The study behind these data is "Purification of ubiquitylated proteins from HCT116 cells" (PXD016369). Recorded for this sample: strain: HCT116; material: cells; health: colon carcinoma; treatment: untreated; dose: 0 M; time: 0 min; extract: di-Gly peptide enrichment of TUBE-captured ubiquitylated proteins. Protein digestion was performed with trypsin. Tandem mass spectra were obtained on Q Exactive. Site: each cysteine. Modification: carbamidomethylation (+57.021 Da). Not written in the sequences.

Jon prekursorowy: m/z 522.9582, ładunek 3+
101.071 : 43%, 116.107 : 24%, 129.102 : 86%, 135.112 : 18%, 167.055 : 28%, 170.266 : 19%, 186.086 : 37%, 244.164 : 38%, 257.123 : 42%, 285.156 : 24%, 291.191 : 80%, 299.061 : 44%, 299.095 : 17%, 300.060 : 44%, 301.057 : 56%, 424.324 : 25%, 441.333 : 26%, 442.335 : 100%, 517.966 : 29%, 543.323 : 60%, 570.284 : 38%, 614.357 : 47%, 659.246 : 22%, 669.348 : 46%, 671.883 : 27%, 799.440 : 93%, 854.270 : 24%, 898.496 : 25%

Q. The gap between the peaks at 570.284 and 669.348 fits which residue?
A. Taking the difference yields 99.064, in agreement with valine (V), residue mass 99.068.

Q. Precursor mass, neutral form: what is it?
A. Multiplying (m/z − 1.00728) by 3 gives a neutral mass of 1565.853 Da.

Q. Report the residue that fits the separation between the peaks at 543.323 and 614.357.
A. The separation is 71.034, consistent with alanine (A) at residue mass 71.037.

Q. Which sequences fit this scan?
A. VGQAVDVVGQAGK(gg)PK
Match probability: 99%
Lower-ranked matches: -

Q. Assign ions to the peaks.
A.
244.16 → y2
543.32 → y4
614.36 → y5
799.44 → y7
898.50 → y8
285.16 → b3
570.28 → b6
669.35 → b7
129.10 → a2
257.12 → int(GQA)
101.07 → Imm-Q